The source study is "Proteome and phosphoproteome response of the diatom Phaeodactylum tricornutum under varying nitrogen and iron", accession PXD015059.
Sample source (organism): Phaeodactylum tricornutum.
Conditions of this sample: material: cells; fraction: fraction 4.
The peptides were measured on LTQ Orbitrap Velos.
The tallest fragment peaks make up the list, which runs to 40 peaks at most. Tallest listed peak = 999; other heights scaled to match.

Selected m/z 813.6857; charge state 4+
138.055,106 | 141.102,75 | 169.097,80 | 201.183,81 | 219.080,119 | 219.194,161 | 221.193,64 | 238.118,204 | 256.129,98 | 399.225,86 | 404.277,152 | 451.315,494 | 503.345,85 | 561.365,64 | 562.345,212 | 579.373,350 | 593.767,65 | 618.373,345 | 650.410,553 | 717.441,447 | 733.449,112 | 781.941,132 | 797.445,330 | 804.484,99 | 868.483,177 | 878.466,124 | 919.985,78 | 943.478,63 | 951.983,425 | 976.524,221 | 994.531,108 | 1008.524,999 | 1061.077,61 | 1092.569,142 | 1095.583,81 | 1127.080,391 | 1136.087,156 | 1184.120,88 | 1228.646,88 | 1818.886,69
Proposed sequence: (itraq8)-VVDVPNSM(ox)TILHEM(ox)LPASLAM(ox)AQK(itraq8) 85%; or (itraq8)-VVDVP(ox)NSMTILHEM(ox)LPASLAM(ox)AQK(itraq8) 10%
Mods: an iTRAQ 8-plex tag on the N-terminus, oxidation on M8, oxidation on M14, oxidation on M21 and an iTRAQ 8-plex tag on K24
Elemental formula: C127[13C]14H239N35[15N]2O43S3
Monoisotopic mass: 3250.7225 Da
Backbone bonds with an ion: 14 of 23
Observed mass: 3250.714 Da
Order not fixed by the main ion series: P5-E13, P16-A17
What each peak is (best match): internal-PA-CO (141.102), internal-PA (169.097), internal-AM(ox) (219.080), internal-PAS-H2O (238.118), internal-PAS (256.129), y4++ (399.225), b1 (404.277), y1 (451.315), b2 (503.345), y2-H2O (561.365), y2-NH3 (562.345), y2 (579.373), b3 (618.373), y3 (650.410), b4 (717.441), y4-CH4SO (733.449), y4 (797.445), y5-CH4SO (804.484), y5 (868.483), b13++ (878.466), b14-NH3++ (943.478), b14++ (951.983), b15++ (1008.524), b17++ (1092.569), b18-H2O++ (1127.080), b18++ (1136.087), b19-NH3++ (1184.120)